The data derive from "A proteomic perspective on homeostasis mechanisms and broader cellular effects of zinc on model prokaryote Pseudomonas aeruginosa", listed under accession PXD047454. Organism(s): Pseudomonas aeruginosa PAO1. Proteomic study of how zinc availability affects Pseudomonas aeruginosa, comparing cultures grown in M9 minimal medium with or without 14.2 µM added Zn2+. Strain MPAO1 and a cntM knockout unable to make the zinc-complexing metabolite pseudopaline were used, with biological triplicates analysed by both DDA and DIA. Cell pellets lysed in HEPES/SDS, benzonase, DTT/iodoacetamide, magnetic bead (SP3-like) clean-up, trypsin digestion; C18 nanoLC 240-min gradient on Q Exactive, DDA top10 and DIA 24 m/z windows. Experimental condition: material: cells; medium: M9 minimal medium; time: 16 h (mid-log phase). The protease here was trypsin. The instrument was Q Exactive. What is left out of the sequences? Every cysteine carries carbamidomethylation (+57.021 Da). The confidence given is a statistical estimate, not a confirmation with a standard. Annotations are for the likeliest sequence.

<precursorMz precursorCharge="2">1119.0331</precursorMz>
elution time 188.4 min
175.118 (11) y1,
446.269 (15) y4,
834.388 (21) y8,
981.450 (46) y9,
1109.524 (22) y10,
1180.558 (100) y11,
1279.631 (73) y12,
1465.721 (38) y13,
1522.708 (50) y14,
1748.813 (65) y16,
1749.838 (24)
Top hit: LFNNPEGWVAQFTGDDIASR - 0.99
Molecular formula: C100H145N27O32; Share of listed intensity explained: 95%; Bonds covered: 10 of 19; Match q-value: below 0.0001; From protein: Acireductone dioxygenase (mtnD, Q9I341); Position in protein: 156-175; Taxon: Pseudomonas aeruginosa; Residues whose order the peaks leave open: L1-N4, P5-E6, T13-D16, I17-S19